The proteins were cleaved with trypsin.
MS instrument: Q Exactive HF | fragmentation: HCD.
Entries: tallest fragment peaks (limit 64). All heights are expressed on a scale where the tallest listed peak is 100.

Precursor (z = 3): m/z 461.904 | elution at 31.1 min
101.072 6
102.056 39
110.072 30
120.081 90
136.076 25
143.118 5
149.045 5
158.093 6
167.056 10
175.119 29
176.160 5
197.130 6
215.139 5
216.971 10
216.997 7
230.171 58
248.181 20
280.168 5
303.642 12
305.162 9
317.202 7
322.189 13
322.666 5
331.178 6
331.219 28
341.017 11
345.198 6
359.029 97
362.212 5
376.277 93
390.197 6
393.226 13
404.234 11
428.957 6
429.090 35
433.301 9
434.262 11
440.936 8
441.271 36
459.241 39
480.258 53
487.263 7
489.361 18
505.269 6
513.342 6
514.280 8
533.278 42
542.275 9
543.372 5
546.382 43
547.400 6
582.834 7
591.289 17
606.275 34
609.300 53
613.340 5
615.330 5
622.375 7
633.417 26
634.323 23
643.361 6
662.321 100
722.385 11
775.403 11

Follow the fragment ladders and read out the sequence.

From precursor m/z 461.904 and charge 3+, the neutral mass comes to 1382.690 Da.

y fragments, read from the C-terminus, starting with one water and one proton (19.018):
y1 175.119: +156.101 = R
y2 322.189: +147.070 = F
y3 393.226: +71.037 = A
y4 480.258: +87.032 = S
y5 609.300: +129.042 = E
y6 722.385: +113.085 = L/I
Interval from the last y ion to the full peptide (MH+): 661.31 = residues not identified by this step

Here is the b series, read from the N-terminus and starting from a proton (1.007):
b1 317.202: +316.195 = S with the terminal +229.16
b2 404.234: +87.032 = S
b3 533.278: +129.044 = E
b4 662.321: +129.043 = E
b5 775.403: +113.082 = L/I

(tmt)-SSEEIESAFR, calculated mass 1382.688 Da, is the peptide that was matched. The steps do not tell L from I, so the letters chosen there are not shown by the ladders.

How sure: 0.99
Fragment annotation: 102.056 = imm(E), 120.081 = imm(F), 158.093 = y1-NH3, 175.119 = y1, 230.171 = tag ion, 305.162 = y2-NH3, 317.202 = b1, 322.189 = y2, 393.226 = y3, 404.234 = b2, 480.258 = y4, 533.278 = b3, 591.289 = y5-H2O, 609.300 = y5, 634.323 = a4, 662.321 = b4, 722.385 = y6, 775.403 = b5